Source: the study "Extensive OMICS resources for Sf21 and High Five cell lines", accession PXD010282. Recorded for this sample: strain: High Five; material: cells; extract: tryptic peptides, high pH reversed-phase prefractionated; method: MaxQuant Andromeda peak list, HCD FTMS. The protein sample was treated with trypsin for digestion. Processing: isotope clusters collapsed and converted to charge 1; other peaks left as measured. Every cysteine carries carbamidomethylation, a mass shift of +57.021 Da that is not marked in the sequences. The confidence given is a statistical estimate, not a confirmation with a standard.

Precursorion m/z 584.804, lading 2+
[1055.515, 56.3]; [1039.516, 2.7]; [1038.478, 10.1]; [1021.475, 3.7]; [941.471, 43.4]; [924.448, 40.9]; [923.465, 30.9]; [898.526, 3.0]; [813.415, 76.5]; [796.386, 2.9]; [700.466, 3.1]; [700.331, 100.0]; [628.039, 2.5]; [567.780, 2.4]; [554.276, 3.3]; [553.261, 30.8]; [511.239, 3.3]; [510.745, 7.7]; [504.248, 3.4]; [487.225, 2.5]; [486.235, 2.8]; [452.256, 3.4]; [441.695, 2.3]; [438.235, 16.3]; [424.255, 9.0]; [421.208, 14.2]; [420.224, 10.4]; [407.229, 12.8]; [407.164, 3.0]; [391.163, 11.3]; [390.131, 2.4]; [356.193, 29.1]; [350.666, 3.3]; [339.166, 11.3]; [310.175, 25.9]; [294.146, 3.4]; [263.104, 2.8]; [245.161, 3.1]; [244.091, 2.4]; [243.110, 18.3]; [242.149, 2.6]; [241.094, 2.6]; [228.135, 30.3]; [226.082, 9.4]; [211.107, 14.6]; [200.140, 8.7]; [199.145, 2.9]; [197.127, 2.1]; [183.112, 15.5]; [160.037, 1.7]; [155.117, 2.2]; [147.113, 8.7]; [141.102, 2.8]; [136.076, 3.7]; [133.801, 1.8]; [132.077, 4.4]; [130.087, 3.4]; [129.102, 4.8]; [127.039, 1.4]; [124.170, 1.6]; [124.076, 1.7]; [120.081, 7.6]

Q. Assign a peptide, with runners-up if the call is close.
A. INQLFDQYK
How sure: 0.99
Lower-ranked matches: none

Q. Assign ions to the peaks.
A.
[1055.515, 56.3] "y8"; [1039.516, 2.7] "none"; [1038.478, 10.1] "y8-NH3"; [1021.475, 3.7] "none"; [941.471, 43.4] "y7"; [924.448, 40.9] "y7-NH3"; [923.465, 30.9] "y7-H2O"; [898.526, 3.0] "none"; [813.415, 76.5] "y6"; [796.386, 2.9] "y6-NH3"; [700.466, 3.1] "none"; [700.331, 100.0] "y5"; [628.039, 2.5] "none"; [567.780, 2.4] "none"; [554.276, 3.3] "none"; [553.261, 30.8] "y4"; [511.239, 3.3] "none"; [510.745, 7.7] "none"; [504.248, 3.4] "int. QLFD"; [487.225, 2.5] "none"; [486.235, 2.8] "none"; [452.256, 3.4] "b4-NH3"; [441.695, 2.3] "none"; [438.235, 16.3] "y3"; [424.255, 9.0] "none"; [421.208, 14.2] "y3-NH3"; [420.224, 10.4] "y3-H2O"; [407.229, 12.8] "none"; [407.164, 3.0] "none"; [391.163, 11.3] "int. FDQ"; [390.131, 2.4] "none"; [356.193, 29.1] "b3"; [350.666, 3.3] "y5 2+"; [339.166, 11.3] "b3-NH3"; [310.175, 25.9] "y2"; [294.146, 3.4] "none"; [263.104, 2.8] "int. FD"; [245.161, 3.1] "none"; [244.091, 2.4] "int. DQ"; [243.110, 18.3] "int. NQ"; [242.149, 2.6] "int. QL"; [241.094, 2.6] "none"; [228.135, 30.3] "b2"; [226.082, 9.4] "none"; [211.107, 14.6] "b2-NH3"; [200.140, 8.7] "a2"; [199.145, 2.9] "none"; [197.127, 2.1] "none"; [183.112, 15.5] "none"; [160.037, 1.7] "none"; [155.117, 2.2] "none"; [147.113, 8.7] "y1"; [141.102, 2.8] "none"; [136.076, 3.7] "immonium Y"; [133.801, 1.8] "none"; [132.077, 4.4] "none"; [130.087, 3.4] "y1-NH3"; [129.102, 4.8] "y1-H2O"; [127.039, 1.4] "none"; [124.170, 1.6] "none"; [124.076, 1.7] "none"; [120.081, 7.6] "immonium F"